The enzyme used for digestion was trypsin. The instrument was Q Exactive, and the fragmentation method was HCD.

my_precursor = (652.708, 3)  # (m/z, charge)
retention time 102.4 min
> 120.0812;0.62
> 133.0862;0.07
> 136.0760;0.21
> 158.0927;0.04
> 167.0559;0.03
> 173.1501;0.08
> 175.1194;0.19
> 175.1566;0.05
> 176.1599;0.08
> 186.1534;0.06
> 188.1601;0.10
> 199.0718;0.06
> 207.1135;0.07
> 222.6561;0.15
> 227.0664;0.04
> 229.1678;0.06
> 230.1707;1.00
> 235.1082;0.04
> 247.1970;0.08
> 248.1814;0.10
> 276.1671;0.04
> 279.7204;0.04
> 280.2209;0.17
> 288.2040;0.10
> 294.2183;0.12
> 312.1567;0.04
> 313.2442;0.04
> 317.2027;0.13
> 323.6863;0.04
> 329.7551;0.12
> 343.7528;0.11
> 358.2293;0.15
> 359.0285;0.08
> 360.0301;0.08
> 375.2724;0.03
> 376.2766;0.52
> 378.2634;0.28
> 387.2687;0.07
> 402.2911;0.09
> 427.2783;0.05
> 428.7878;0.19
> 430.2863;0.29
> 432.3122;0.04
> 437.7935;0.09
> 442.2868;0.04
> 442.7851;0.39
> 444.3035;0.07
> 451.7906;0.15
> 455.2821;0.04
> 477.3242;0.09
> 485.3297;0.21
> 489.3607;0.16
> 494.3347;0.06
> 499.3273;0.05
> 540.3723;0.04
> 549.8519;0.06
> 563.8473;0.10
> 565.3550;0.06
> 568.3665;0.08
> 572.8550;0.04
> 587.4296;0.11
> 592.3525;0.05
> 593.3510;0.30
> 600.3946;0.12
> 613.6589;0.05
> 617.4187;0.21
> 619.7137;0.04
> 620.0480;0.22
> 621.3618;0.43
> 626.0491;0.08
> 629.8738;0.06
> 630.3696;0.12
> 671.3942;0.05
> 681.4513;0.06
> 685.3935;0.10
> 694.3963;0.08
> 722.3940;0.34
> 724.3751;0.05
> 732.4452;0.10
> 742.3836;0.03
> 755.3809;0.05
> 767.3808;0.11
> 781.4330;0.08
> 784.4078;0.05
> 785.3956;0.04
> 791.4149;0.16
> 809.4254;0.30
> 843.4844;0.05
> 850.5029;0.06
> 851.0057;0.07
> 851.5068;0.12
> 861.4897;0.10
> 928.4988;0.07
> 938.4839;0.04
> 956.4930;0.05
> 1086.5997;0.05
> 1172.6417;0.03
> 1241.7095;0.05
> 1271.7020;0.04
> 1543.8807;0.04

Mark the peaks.
y1 +K(tmt) (376.2766), y2 +L (489.3607), y3 +Q (617.4187), y4 +D (732.4452), y5 +E (861.4897), b1 +(tmt)-K(tmt) (587.4296), b1++ (294.2183), b2++ +V (343.7528), y3-NH3 (600.3946), y5-H2O (843.4844), y7-NH3 (1086.5997), y8-H3PO4 (1172.6417), y9-H3PO4 (1271.7020), b3-H3PO4++ (378.2634), b4-H3PO4++ (442.7851), b5-H3PO4++ (499.3273), b6-H3PO4++ (563.8473), b7-H3PO4 (1241.7095), b7-H3PO4++ (621.3618), b8-H3PO4++ (685.3935), parent-H3PO4+++ (620.0480), cleaved tag (230.1707)

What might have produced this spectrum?
(tmt)-K(tmt)VS(ph)EIEDQLK(tmt), 99%

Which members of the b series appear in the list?
b1 and b2.

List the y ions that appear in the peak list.
y1, y2, y3, y4 and y5.

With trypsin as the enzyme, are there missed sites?
1, located after K1.